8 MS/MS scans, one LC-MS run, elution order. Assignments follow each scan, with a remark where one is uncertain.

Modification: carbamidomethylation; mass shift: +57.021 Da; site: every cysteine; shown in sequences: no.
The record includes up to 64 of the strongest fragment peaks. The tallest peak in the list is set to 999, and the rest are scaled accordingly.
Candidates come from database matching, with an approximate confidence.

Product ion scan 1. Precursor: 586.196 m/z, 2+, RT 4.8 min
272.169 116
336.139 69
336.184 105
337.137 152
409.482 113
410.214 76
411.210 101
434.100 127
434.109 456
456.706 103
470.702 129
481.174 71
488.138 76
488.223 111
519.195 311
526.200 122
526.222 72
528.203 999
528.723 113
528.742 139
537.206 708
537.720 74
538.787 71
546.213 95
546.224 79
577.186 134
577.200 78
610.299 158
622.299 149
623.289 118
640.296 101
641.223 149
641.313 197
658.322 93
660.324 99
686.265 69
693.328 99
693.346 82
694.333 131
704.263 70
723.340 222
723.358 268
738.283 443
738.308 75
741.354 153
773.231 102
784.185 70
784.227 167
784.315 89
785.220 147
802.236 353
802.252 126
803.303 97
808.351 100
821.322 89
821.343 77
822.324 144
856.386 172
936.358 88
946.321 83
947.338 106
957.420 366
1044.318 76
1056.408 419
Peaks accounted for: 272.17 = y2 +PR, 526.20 = y4 +SS[+79.9663], 641.22 = y5 +D, 738.28 = y6 +P, 434.11 = b3 +HDT[+79.9663], 640.30 = y6-H3PO4, 821.32 = y7-H3PO4, 936.36 = y8-H3PO4, 802.24 = b7-H3PO4, 537.21 = prec-H3PO4++, 577.19 = prec-H2O++
Proposed peptide: HDT[+79.9663]PDSS[+79.9663]PR
Probability: 90%
Other candidates: HDT[+79.9663]PDS[+79.9663]SPR - 10%
Monoisotopic mass: 1170.3744 Da; Order not fixed by the main ion series: H1-T3, S6-S7, P8-R9

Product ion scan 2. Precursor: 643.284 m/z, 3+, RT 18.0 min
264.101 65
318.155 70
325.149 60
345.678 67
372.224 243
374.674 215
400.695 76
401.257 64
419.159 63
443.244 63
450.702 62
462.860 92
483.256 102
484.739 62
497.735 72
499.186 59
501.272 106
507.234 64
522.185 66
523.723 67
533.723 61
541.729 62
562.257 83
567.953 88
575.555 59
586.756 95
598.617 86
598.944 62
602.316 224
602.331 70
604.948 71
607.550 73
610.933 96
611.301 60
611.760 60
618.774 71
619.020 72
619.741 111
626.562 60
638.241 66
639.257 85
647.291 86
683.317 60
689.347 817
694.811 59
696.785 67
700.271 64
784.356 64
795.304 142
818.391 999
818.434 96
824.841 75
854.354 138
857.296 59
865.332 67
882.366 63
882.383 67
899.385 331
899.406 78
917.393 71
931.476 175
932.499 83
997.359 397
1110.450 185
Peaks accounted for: 372.22 = y3 +PQK, 501.27 = y4 +E, 602.32 = y5 +T, 689.35 = y6 +S, 818.39 = y7 +E, 931.48 = y8 +I, 795.30 = b7, 997.36 = b9 +SD, 499.19 = b9++, 1110.45 = b10 +I, 483.26 = y4-H2O, 400.70 = y7-H2O++, 694.81 = y13-H3PO4++, 784.36 = b8-H3PO4, 899.39 = b9-H3PO4, 882.37 = b16-H2O++
Proposed peptide: SRPTS[+79.9663]EGSDIESTEPQK
Probability: 55%
Other candidates: S[+79.9663]RPTSEGSDIESTEPQK - 20%; SRPT[+79.9663]SEGSDIESTEPQK - 20%

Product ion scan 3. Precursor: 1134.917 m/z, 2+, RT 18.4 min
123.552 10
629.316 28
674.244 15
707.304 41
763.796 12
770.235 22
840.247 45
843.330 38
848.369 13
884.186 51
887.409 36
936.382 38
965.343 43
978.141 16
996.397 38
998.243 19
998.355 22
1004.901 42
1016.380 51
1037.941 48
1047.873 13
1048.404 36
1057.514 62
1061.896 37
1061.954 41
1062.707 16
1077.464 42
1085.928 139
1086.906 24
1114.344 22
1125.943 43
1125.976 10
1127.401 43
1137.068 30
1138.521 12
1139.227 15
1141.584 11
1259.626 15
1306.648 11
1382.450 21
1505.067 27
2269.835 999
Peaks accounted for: 1382.45 = y11, 629.32 = b5, 887.41 = b7 +EE, 1057.51 = b9 +GI, 1061.90 = b17++, 770.24 = y6-H3PO4, 1085.93 = prec-H3PO4++
Proposed peptide: LEKEEEEGISQES[+79.9663]S[+79.9663]EEEQ
Probability: 50%
Other candidates: LEKEEEEGIS[+79.9663]QES[+79.9663]SEEEQ - 20%; LEKEEEEGIS[+79.9663]QESS[+79.9663]EEEQ - 20%

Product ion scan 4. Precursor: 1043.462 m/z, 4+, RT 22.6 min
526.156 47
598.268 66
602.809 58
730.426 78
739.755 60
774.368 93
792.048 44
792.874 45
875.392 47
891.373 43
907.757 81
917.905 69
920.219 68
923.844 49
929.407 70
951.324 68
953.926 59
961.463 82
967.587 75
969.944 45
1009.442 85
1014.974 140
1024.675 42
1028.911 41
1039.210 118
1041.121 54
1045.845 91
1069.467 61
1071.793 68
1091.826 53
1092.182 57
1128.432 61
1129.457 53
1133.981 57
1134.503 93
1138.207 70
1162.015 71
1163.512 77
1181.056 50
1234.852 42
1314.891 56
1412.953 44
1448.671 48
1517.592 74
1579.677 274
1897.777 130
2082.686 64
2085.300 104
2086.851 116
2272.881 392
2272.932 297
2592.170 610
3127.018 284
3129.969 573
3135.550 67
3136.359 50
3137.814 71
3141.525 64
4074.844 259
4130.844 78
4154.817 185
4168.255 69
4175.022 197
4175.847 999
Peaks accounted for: no ion series assigned
Proposed peptide: unknown

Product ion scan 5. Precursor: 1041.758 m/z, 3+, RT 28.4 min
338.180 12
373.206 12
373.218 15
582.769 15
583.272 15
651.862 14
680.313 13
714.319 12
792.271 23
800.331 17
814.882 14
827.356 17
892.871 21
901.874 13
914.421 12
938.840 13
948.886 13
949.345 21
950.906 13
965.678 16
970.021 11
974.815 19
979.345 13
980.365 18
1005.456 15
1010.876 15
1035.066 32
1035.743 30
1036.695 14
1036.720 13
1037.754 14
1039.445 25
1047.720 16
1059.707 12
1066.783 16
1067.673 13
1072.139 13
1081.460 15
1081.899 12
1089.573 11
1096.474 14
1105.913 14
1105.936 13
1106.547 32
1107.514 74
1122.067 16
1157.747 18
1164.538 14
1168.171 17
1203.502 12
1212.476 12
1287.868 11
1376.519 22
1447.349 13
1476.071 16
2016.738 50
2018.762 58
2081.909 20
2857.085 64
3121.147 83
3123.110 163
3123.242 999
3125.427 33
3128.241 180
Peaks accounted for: 373.21 = y3 +PEK, 1107.51 = y10, 1164.54 = y11 +G, 582.77 = y11++, 892.87 = y17++, 980.37 = b18++, 2016.74 = b19 +G, 1105.94 = b21++ +PP, 948.89 = y18-NH3++, 1035.74 = prec-H2O+++, 3123.24 = prec, 583.27 = y11++ isotope
Proposed peptide: S[+79.9663]TSVDHSSTDLESTDGMEGPPPPDACPEK
Probability: 15%
Other candidates: STSVDHS[+79.9663]STDLESTDGMEGPPPPDACPEK - 10%; STSVDHSS[+79.9663]TDLESTDGMEGPPPPDACPEK - 5%; STS[+79.9663]VDHSSTDLESTDGMEGPPPPDACPEK - 5%

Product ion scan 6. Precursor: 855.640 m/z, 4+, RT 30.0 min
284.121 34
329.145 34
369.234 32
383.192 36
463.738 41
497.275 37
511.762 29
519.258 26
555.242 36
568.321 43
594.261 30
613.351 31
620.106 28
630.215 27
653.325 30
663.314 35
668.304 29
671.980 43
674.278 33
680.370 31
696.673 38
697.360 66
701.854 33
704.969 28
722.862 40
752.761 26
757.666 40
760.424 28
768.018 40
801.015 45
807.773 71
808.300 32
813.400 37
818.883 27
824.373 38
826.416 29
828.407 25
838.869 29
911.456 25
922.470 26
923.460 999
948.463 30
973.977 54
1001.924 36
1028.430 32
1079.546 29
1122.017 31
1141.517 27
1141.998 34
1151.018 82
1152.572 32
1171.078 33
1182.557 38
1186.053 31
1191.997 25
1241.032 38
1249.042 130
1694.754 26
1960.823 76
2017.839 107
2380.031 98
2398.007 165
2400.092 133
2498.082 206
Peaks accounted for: 497.28 = y4, 568.32 = y5 +A, 697.36 = y6 +E, 826.42 = y7 +E, 923.46 = y8 +P, 511.76 = y9++ +V, 1079.55 = y10 +G, 653.33 = y12++ +PE, 701.85 = y13++ +P, 1960.82 = b19, 2017.84 = b20 +G, 2398.01 = b24, 1249.04 = b25++ +V, 1694.75 = b17-H3PO4, 1122.02 = b23-H3PO4++, 2380.03 = b24-H2O, 284.12 = internal PEG, 329.15 = internal EAQ, 383.19 = internal PEGV, 555.24 = internal PEEAQ
Proposed peptide: GTEPS[+79.9663]PGGTPQPSRPVS[+79.9663]PAGPPEGVPEEAQPPR
Probability: 40%
Other candidates: GTEPSPGGT[+79.9663]PQPSRPVS[+79.9663]PAGPPEGVPEEAQPPR - 15%; GTEPS[+79.9663]PGGT[+79.9663]PQPSRPVSPAGPPEGVPEEAQPPR - 10%; GT[+79.9663]EPSPGGTPQPSRPVS[+79.9663]PAGPPEGVPEEAQPPR - 5%

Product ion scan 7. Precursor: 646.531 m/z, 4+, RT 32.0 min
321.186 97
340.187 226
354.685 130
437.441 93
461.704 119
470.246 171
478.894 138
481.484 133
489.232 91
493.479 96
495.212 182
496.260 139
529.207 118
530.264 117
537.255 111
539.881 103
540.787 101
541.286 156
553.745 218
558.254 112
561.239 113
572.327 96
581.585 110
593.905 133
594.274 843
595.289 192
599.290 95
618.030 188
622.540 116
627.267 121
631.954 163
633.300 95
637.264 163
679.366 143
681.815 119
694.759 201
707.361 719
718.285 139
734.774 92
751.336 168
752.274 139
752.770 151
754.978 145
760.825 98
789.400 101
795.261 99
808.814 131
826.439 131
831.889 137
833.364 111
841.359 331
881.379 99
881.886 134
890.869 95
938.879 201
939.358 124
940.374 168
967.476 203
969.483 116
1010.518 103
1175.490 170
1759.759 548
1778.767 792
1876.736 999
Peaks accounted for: 461.70 = y8++, 553.75 = y10++ +PS, 694.76 = y12++ +DS[+79.9663], 752.27 = y13++ +D, 808.81 = y14++ +I, 593.91 = y15+++ +Y, 1876.74 = y16 +P, 938.88 = y16++, 537.26 = b4, 594.27 = b5 +G, 707.36 = b6 +L, 967.48 = b8 +PY, 540.79 = b9++ +I, 754.98 = b19+++, 1175.49 = b20++ +S, 841.36 = y15-H3PO4++, 1778.77 = y16-H3PO4, 679.37 = a6, 489.23 = internal PYID, 752.77 = y13++ isotope
Proposed peptide: RHQDGLPYIDDS[+79.9663]PSSS[+79.9663]PHLSSK
Probability: 55%
Other candidates: RHQDGLPYIDDS[+79.9663]PSSSPHLSS[+79.9663]K - 10%; RHQDGLPYIDDS[+79.9663]PSSSPHLS[+79.9663]SK - 10%; RHQDGLPYIDDS[+79.9663]PSS[+79.9663]SPHLSSK - 10%

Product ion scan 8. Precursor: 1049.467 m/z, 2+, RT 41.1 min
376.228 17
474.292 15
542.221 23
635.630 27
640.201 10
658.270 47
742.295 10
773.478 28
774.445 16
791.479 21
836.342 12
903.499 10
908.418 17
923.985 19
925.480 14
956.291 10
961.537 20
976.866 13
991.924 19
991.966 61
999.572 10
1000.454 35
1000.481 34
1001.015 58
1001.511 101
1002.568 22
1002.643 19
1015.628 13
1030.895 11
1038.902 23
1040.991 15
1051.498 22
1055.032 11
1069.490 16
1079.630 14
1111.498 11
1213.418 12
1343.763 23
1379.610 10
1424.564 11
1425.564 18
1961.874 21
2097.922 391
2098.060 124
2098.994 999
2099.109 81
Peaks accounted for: 474.29 = y4, 640.20 = b5, 1424.56 = b12, 542.22 = b5-H3PO4, 742.30 = b7-H3PO4, 1000.48 = prec-H3PO4++, 2097.92 = prec, 1425.56 = b12 isotope
Proposed peptide: S[+79.9663]QESQEADEQLVAEVVEK
Probability: 40%
Other candidates: SQES[+79.9663]QEADEQLVAEVVEK - 20%

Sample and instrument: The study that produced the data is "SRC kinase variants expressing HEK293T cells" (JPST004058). Sample species: Homo sapiens. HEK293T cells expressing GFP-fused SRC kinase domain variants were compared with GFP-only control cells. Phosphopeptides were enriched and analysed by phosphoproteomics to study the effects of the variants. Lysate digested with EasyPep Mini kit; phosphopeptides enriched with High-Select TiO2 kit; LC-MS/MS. Experimental condition: strain: HEK293T; material: cell lysate; extract: TiO2 phosphopeptide enrichment; genotype: GFP only (control). Proteins were proteolysed with trypsin.